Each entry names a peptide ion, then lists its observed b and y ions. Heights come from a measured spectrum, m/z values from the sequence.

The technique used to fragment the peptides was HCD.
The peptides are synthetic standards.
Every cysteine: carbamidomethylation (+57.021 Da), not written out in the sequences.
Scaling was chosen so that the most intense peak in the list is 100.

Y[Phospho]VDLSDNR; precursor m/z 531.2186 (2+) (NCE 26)
175.119 7 y1
289.162 15 y2
343.105 35 b2
404.189 8 y3
409.704 1 y7 2+
458.132 30 b3
491.221 49 y4
571.216 2 b4
604.305 42 y5
719.332 100 y6
818.400 13 y7

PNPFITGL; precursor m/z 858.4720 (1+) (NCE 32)
212.103 100 b2
290.171 11 y3
309.156 29 b3
403.255 9 y4
456.224 84 b4
569.308 23 b5
647.376 59 y6
670.356 9 b6
727.377 7 b7

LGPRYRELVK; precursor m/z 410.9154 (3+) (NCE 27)
147.113 22 y1
171.113 2 b2
246.181 2 y2
372.219 2 b6 2+
436.741 16 b7 2+
493.283 49 b8 2+
530.817 7 y8 2+
542.817 100 b9 2+
559.327 21 y9 2+
985.558 1 b8

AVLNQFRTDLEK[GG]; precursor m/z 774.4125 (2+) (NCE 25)
171.113 23 b2
261.156 100 y1
284.197 14 b3
390.198 31 y2
398.240 7 b4
503.282 22 y3
523.275 1 b9 2+
526.298 12 b5
575.796 5 y8 2+
618.309 5 y4
632.818 29 y9 2+
644.338 5 b11 2+
689.360 83 y10 2+
719.357 11 y5
738.894 6 y11 2+
829.468 16 b7
875.458 31 y6
930.516 7 b8
1022.527 40 y7
1045.542 35 b9
1150.585 25 y8
1158.627 48 b10
1264.628 39 y9
1287.669 95 b11
1377.712 20 y10